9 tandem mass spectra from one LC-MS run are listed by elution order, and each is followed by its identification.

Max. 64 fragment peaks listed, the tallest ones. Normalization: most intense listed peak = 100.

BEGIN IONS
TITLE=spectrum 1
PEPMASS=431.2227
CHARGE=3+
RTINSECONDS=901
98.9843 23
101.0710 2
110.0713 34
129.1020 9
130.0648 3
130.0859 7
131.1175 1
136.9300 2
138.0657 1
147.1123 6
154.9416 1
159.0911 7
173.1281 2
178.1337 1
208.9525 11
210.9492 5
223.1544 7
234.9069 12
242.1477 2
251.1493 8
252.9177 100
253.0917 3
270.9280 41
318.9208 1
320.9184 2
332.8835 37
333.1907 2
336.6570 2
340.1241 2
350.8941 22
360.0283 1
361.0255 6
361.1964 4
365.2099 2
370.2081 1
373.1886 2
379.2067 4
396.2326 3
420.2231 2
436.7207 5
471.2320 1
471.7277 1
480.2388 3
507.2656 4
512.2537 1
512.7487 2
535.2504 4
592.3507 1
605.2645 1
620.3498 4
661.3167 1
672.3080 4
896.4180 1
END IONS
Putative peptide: HLQQLHDSWK
Probability: 0.99
Annotation: {"101.0710": "immonium Q", "110.0713": "immonium H", "129.1020": "y1-H2O", "130.0859": "y1-NH3", "147.1123": "y1", "159.0911": "immonium W", "223.1544": "a2", "251.1493": "b2", "333.1907": "y2", "336.6570": "y5^2+", "340.1241": "int HDS", "361.1964": "b3-H2O", "370.2081": "int LQQ", "379.2067": "b3", "420.2231": "y3", "436.7207": "b7^2+", "471.2320": "b8-H2O^2+", "471.7277": "b8-NH3^2+", "480.2388": "b8^2+", "507.2656": "b4", "512.2537": "y8-H2O^2+", "512.7487": "y8-NH3^2+", "535.2504": "y4", "592.3507": "a5", "620.3498": "b5", "672.3080": "y5", "896.4180": "y7-NH3"}

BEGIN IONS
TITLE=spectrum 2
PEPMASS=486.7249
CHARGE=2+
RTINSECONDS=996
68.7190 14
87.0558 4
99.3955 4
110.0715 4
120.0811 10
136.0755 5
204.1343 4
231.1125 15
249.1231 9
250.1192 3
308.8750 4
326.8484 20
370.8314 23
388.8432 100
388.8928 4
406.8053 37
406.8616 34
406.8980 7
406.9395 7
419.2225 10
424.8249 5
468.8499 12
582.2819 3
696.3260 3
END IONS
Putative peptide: EFNYSQGK
Probability: 0.90
Annotation: {"87.0558": "immonium N", "120.0811": "immonium F", "136.0755": "immonium Y", "204.1343": "y2", "249.1231": "a2", "419.2225": "y4", "582.2819": "y5", "696.3260": "y6"}

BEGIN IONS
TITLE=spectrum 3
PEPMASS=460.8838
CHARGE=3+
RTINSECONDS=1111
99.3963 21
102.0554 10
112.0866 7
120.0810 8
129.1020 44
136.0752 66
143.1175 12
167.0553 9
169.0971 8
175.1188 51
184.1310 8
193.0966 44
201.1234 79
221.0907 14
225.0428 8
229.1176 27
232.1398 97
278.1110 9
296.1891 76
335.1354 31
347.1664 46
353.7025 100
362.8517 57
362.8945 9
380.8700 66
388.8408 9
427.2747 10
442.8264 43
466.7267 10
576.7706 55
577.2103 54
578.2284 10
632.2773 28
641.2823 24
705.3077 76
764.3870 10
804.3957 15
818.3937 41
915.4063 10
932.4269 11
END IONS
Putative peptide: VEGYNLKDDDGR
Probability: 0.99
Annotation: {"102.0554": "immonium E", "112.0866": "immonium R-NH3", "136.0752": "immonium Y", "175.1188": "y1", "193.0966": "int GY-CO", "201.1234": "a2", "221.0907": "int GY", "229.1176": "b2", "232.1398": "y2", "278.1110": "int YN", "335.1354": "int GYN", "347.1664": "y3", "466.7267": "y8^2+", "576.7706": "y10^2+", "577.2103": "y5", "632.2773": "y11-H2O^2+", "641.2823": "y11^2+", "705.3077": "y6", "818.3937": "y7", "915.4063": "y8-NH3", "932.4269": "y8"}

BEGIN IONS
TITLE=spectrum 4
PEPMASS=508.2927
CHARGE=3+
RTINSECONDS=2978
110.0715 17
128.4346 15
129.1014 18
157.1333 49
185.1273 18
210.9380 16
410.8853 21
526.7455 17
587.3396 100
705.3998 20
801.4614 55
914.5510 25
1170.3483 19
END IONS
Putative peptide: IAWTHITIPETLK
Probability: 0.90
Annotation: {"110.0715": "immonium H", "129.1014": "y1-H2O", "157.1333": "a2", "185.1273": "b2", "587.3396": "y5", "705.3998": "y12^2+", "801.4614": "y7", "914.5510": "y8"}

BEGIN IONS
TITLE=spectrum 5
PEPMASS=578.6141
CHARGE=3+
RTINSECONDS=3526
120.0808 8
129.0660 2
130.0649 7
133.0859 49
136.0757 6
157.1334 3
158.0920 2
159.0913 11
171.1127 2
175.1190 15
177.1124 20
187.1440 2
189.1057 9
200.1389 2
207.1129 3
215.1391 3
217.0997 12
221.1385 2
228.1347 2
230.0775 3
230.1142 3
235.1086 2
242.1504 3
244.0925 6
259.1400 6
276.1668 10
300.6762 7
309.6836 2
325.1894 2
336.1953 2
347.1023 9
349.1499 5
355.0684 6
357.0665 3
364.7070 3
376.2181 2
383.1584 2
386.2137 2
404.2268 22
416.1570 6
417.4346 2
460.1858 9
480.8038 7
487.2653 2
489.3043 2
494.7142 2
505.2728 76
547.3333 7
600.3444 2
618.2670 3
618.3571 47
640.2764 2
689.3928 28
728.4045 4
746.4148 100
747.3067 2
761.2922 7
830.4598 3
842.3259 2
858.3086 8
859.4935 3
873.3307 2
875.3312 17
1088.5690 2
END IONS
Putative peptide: ICDQWDNLGALTQTR
Probability: 0.99
Annotation: {"129.0660": "int GA", "158.0920": "y1-NH3", "159.0913": "immonium W", "171.1127": "int LG", "175.1190": "y1", "187.1440": "int LT-CO", "189.1057": "a2", "200.1389": "int NL-CO", "215.1391": "int LT", "217.0997": "b2", "228.1347": "int NL", "230.0775": "int DN", "230.1142": "int TQ", "242.1504": "int LGA", "244.0925": "int DQ", "259.1400": "y2-NH3", "276.1668": "y2", "300.6762": "y5-H2O^2+", "309.6836": "y5^2+", "336.1953": "y6-H2O^2+", "347.1023": "int CDQ", "364.7070": "y7-H2O^2+", "386.2137": "y3-H2O", "404.2268": "y3", "416.1570": "int WDN", "460.1858": "b4", "487.2653": "y4-H2O", "505.2728": "y4", "600.3444": "y5-H2O", "618.3571": "y5", "689.3928": "y6", "728.4045": "y7-H2O", "746.4148": "y7", "761.2922": "b6", "858.3086": "b7-NH3", "859.4935": "y8", "875.3312": "b7", "1088.5690": "y10"}

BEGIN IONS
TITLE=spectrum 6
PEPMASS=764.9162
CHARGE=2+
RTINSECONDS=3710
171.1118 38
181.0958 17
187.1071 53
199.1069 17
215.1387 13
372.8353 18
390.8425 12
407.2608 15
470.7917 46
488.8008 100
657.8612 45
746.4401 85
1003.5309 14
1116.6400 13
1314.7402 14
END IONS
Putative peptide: DVPTLEQPELFLK
Probability: 0.90
Annotation: {"171.1118": "int PT-CO", "181.0958": "int PT-H2O", "187.1071": "a2", "199.1069": "int PT", "215.1387": "int TL", "407.2608": "y3", "657.8612": "y11^2+", "746.4401": "y6", "1003.5309": "y8", "1116.6400": "y9", "1314.7402": "y11"}

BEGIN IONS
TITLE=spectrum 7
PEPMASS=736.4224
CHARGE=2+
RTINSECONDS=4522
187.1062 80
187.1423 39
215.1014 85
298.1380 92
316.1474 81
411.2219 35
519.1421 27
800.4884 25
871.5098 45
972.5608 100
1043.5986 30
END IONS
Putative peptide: DVTLATAALNELLK
Probability: 0.90
Annotation: {"187.1062": "a2", "215.1014": "b2", "298.1380": "b3-H2O", "316.1474": "b3", "411.2219": "b4-H2O", "800.4884": "y7", "871.5098": "y8", "972.5608": "y9", "1043.5986": "y10"}

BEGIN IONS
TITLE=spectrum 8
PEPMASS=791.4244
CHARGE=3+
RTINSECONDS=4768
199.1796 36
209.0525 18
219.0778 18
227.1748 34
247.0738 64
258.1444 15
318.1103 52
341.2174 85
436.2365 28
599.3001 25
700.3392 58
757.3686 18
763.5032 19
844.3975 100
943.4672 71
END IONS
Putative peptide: IINLPLVSSTYDLVSSAYTSTK
Probability: 0.90
Annotation: {"199.1796": "a2", "227.1748": "b2", "341.2174": "b3", "436.2365": "y4", "599.3001": "y5", "757.3686": "y7", "763.5032": "b7", "844.3975": "y8", "943.4672": "y9"}

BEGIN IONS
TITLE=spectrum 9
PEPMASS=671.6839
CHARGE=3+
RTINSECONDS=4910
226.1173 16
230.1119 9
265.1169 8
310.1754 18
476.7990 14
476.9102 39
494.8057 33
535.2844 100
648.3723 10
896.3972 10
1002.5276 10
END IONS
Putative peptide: YTNLFADAVQELLPQYK
Probability: 0.90
Annotation: {"226.1173": "int PQ", "265.1169": "b2", "310.1754": "y2", "535.2844": "y4", "648.3723": "y5", "896.3972": "b8"}

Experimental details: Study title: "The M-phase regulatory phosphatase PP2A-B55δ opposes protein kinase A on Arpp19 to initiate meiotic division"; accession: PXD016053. This sample is of Xenopus laevis origin. The study asks which phosphatase dephosphorylates Arpp19 at serine 109 to release Xenopus oocytes from prophase arrest in response to progesterone, and identifies PP2A-B55δ. Proteomic analysis by LC-MS/MS was used in support of this work. Digestion of the proteins employed trypsin. These spectra were measured on Q Exactive Plus.